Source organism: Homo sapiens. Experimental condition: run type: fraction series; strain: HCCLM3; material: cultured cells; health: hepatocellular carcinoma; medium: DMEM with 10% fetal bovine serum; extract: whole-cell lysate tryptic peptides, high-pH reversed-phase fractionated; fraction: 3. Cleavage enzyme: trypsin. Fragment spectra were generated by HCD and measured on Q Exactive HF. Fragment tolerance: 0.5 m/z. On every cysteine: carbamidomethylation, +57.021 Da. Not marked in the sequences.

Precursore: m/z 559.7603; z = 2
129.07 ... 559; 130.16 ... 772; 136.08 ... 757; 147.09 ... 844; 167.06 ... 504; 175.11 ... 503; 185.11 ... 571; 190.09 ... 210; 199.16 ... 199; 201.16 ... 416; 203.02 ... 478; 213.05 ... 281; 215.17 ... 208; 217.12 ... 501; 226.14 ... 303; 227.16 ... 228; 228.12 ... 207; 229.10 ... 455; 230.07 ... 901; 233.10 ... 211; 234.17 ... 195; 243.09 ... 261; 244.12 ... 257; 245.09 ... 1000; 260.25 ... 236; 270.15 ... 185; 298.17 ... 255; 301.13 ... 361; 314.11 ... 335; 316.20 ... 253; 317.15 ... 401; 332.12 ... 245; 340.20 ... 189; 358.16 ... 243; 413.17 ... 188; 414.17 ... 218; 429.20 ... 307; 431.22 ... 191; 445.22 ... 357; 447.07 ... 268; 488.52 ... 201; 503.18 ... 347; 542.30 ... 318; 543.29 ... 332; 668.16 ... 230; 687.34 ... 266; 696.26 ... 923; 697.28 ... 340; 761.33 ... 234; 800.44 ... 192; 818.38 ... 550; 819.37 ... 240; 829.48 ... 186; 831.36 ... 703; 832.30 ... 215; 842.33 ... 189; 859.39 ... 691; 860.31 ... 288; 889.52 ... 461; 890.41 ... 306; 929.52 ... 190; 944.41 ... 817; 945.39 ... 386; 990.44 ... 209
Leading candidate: DNAMLEYLK, carrying a sodium ion in place of a proton (+21.982 Da) at an undetermined site, good, 90%
Protein match: Ezrin (EZR, P15311)
Marked peaks:
129.07 ... 559 (y1-H2O); 130.16 ... 772 (unassigned); 136.08 ... 757 (imm(Y)); 147.09 ... 844 (y1); 167.06 ... 504 (unassigned); 175.11 ... 503 (unassigned); 185.11 ... 571 (unassigned); 190.09 ... 210 (unassigned); 199.16 ... 199 (unassigned); 201.16 ... 416 (unassigned); 203.02 ... 478 (unassigned); 213.05 ... 281 (b2-NH3); 215.17 ... 208 (unassigned); 217.12 ... 501 (unassigned); 226.14 ... 303 (unassigned); 227.16 ... 228 (unassigned); 228.12 ... 207 (unassigned); 229.10 ... 455 (unassigned); 230.07 ... 901 (b2); 233.10 ... 211 (unassigned); 234.17 ... 195 (unassigned); 243.09 ... 261 (y2-NH3); 244.12 ... 257 (unassigned); 245.09 ... 1000 (unassigned); 260.25 ... 236 (y2); 270.15 ... 185 (unassigned); 298.17 ... 255 (unassigned); 301.13 ... 361 (b3); 314.11 ... 335 (unassigned); 316.20 ... 253 (unassigned); 317.15 ... 401 (unassigned); 332.12 ... 245 (unassigned); 340.20 ... 189 (unassigned); 358.16 ... 243 (unassigned); 413.17 ... 188 (unassigned); 414.17 ... 218 (b4-H2O); 429.20 ... 307 (unassigned); 431.22 ... 191 (unassigned); 445.22 ... 357 (y7++); 447.07 ... 268 (unassigned); 488.52 ... 201 (unassigned); 503.18 ... 347 (unassigned); 542.30 ... 318 (unassigned); 543.29 ... 332 (unassigned); 668.16 ... 230 (unassigned); 687.34 ... 266 (y5); 696.26 ... 923 (b6); 697.28 ... 340 (b6 isotope); 761.33 ... 234 (unassigned); 800.44 ... 192 (y6-H2O); 818.38 ... 550 (y6); 819.37 ... 240 (y6 isotope); 829.48 ... 186 (unassigned); 831.36 ... 703 (unassigned); 832.30 ... 215 (unassigned); 842.33 ... 189 (b7-NH3); 859.39 ... 691 (b7); 860.31 ... 288 (b7 isotope); 889.52 ... 461 (y7); 890.41 ... 306 (y7 isotope); 929.52 ... 190 (unassigned); 944.41 ... 817 (unassigned); 945.39 ... 386 (unassigned); 990.44 ... 209 (unassigned)